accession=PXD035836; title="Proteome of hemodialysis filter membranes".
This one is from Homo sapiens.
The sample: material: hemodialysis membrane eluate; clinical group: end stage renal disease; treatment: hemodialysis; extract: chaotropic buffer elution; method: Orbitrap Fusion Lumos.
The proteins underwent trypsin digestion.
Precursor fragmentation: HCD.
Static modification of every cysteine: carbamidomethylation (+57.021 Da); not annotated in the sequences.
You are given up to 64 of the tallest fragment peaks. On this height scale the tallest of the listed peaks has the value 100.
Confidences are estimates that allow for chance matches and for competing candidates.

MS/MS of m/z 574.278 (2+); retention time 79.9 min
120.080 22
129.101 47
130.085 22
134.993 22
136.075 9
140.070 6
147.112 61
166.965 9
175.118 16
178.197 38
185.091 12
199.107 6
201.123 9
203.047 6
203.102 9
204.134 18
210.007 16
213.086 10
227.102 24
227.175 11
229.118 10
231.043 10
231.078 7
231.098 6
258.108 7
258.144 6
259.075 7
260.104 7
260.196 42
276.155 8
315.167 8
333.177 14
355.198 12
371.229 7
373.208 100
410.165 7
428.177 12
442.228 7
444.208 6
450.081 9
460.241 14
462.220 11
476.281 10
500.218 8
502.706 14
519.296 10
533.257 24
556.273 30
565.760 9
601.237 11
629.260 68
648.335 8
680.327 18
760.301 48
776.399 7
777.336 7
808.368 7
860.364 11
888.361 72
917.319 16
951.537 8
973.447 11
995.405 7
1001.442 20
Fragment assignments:
- y1, 147.112
- y2, 260.196
- y4, 519.296
- y5, 648.335
- y6, 776.399
- b2, 259.075
- b4, 500.218
- b5, 629.260
- b6, 760.301
- b7, 888.361
- b8, 1001.442
- y1-18, 129.101
- y1-17, 130.085
- y3-17, 371.229
- a2, 231.078
- a7, 860.364
- a8, 973.447
- prec-17^2+, 565.760
Shortlist:
1. M(ox)E(-h2o)IQEMQLK 75%
2. M(ox)E(-h2o)LQEMQLK 15%